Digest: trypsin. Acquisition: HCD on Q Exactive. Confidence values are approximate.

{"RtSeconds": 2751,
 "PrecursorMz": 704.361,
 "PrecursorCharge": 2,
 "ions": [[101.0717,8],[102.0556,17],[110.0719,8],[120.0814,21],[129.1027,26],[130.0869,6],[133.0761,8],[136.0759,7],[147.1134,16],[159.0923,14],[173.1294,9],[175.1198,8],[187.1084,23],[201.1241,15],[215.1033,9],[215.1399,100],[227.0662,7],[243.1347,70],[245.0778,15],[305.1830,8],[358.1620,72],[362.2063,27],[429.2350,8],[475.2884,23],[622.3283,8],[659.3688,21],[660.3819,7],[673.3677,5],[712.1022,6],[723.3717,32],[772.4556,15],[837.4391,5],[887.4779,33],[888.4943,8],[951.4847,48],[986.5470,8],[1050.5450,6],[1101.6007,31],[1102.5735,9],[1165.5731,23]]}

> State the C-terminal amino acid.
That is lysine (K).

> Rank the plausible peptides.
1. LEDVDITM(ox)LGSAK, probability 99%

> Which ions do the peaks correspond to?
y1 +K 147.1134, y3 +SA 305.1830, y4 +G 362.2063, y5 +L 475.2884, y6 +M(ox) 622.3283, y7 +T 723.3717, y9 +DI 951.4847, y10 +V 1050.5450, y11 +D 1165.5731, b2 +LE 243.1347, b3 +D 358.1620, y1-18 129.1027, y1-17 130.0869, y2-17 201.1241, y8-64 772.4556, a2 215.1399, internal DV-28 187.1084, internal DV 215.1033, internal ED-18 227.0662, internal ED 245.0778, internal VDIT 429.2350, immonium E 102.0556